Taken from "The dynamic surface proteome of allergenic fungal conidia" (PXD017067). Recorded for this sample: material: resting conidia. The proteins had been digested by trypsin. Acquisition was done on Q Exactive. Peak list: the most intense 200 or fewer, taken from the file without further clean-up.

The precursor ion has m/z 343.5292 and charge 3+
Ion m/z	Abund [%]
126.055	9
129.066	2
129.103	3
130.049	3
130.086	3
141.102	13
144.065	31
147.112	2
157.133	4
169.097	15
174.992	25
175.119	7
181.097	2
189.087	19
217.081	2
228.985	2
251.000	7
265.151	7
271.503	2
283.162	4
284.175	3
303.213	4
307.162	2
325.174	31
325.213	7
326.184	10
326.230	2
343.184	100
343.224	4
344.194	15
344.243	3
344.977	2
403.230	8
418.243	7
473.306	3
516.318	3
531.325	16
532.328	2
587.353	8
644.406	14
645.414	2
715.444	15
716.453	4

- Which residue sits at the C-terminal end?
  Lysine (K)

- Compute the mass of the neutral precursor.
  1027.566 Da, found by subtracting 1.00728 from the m/z and multiplying the difference by 3.

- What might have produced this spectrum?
    DTPAIIDRK	99%

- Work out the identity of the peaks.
  129.103	y(1)-H2O
130.086	y(1)-NH3
147.112	y(1)
189.087	a(2)
217.081	b(2)
271.503	y(7)^3
303.213	y(2)
418.243	y(3)
531.325	y(4)
532.328	y(4) M+1
644.406	y(5)
645.414	y(5) M+1
715.444	y(6)
716.453	y(6) M+1